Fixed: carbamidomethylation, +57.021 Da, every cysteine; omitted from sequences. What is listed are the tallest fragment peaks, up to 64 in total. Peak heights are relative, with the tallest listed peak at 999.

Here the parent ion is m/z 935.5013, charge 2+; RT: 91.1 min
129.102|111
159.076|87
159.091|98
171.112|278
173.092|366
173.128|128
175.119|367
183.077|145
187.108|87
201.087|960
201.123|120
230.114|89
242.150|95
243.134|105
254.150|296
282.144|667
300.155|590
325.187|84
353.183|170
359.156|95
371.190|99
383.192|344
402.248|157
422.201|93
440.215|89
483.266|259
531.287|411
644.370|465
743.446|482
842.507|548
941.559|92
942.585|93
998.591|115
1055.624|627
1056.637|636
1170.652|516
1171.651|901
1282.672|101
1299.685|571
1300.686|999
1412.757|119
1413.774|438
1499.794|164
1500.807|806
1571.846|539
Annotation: y1 at 175.119, y3 at 402.248, y4 at 531.287, y5 at 644.370, y6 at 743.446, y7 at 842.507, y9 at 998.591, y10 at 1055.624, y11 at 1170.652, y12 at 1299.685, y13 at 1412.757, y14 at 1499.794, b2 at 201.087, b3 at 300.155, b4 at 371.190, y12-17 at 1282.672, b2-18 at 183.077, b3-18 at 282.144, b4-18 at 353.183, b5-18 at 440.215, a2 at 173.092, internal-AS at 159.076, internal-AV at 171.112, internal-SL-28 at 173.128, internal-SL at 201.123, internal-AVA at 242.150, internal-LE at 243.134
ID: EAVASLEDGGVVVIENLR
Posterior probability: 99%
Runners-up: none found
Modified residues: none
Monoisotopic mass: 1868.9844 Da
Matched intensity: 58%
Bond coverage: 14 of 17
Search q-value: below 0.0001
Stretches of unproven order: E1-A2, G10-V11, N16-L17

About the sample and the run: The specimen is from Microbacterium sp. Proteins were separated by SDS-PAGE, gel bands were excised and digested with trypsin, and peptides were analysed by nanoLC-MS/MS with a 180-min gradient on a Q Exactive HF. Experimental condition: strain: HG3. Proteins were proteolysed with trypsin. Acquisition instrument: Q Exactive HF.